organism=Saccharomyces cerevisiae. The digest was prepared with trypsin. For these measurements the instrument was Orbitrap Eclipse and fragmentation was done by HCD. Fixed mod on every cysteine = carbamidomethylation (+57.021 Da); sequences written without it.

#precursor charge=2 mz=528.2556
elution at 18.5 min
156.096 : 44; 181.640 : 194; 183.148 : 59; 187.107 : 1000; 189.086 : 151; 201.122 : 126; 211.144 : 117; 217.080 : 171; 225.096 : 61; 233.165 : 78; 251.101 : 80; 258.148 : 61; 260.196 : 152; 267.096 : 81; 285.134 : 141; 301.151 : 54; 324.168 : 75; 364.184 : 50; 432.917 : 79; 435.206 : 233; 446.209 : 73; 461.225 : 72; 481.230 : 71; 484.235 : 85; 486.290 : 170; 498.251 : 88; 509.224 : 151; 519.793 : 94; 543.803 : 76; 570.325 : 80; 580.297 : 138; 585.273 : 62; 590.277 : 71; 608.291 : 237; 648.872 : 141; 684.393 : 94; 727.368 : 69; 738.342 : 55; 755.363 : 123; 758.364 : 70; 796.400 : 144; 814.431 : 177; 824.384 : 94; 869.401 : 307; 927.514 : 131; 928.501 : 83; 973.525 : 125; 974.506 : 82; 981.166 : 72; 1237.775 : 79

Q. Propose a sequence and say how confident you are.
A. FHSHVFNPA
Certainty: 98%

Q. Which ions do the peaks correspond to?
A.
mz,ion
187.107,y2
869.401,b7
608.291,b5
435.206,b7++
509.224,b4
285.134,b2
580.297,a5
755.363,b6
324.168,internal-SHV
446.209,y8-NH3++
461.225,internal-HSHV
481.230,a4
590.277,b5-H2O
727.368,a6
301.151,y3

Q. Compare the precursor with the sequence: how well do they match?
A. The expected m/z is 528.2565, making the error -1.7 ppm.